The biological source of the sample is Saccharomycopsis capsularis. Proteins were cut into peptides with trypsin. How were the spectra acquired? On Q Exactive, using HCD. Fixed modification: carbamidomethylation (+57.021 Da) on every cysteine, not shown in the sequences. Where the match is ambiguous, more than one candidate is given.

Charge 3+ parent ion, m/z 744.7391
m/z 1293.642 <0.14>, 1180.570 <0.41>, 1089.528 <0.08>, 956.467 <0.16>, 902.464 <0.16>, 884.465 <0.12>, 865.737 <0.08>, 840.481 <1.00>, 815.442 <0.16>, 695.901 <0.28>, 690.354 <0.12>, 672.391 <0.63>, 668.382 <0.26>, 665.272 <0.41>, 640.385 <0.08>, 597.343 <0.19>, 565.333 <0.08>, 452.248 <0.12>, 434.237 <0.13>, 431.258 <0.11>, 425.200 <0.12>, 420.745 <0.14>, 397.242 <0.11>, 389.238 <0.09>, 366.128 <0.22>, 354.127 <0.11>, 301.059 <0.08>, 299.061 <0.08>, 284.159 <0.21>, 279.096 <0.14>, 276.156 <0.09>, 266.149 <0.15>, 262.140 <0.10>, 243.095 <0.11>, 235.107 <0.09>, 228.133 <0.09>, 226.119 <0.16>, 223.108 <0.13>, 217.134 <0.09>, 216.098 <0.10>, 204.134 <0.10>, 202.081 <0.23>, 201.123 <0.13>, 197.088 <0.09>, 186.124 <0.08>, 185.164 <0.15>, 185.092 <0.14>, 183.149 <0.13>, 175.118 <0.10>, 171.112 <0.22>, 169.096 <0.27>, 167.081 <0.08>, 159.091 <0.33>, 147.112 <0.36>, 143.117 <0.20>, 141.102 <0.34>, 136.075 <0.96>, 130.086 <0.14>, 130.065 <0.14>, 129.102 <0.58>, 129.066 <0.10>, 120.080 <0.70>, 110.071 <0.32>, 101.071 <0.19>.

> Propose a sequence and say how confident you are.
* RVLNNAFSYDLVPAPSVIEK (99%)

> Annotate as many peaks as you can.
b2-NH3++ (120.080) | y1-H2O (129.102) | y1-NH3 (130.086) | imm. Y (136.075) | internal PA-CO (141.102) | y1 (147.112) | internal PS-H2O (167.081) | internal PA (169.096) | internal PS (185.092) | internal LN (228.133) | internal FS (235.107) | internal PAP (266.149) | y2 (276.156) | internal YD (279.096) | internal PSV (284.159) | internal SYD (366.128) | y3 (389.238) | internal PSVI (397.242) | y8++ (420.745) | internal PAPSV (452.248) | internal PAPSVI (565.333) | b5 (597.343) | a6 (640.385) | b6 (668.382) | y6 (672.391) | b7 (815.442) | y8 (840.481) | b8-H2O (884.465) | b10 (1180.570) | b11 (1293.642)

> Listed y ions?
y1, y2, y3, y6 and y8.

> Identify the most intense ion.
m/z 840.481 = y8; the last 8 residues (PAPSVIEK), charge 1+.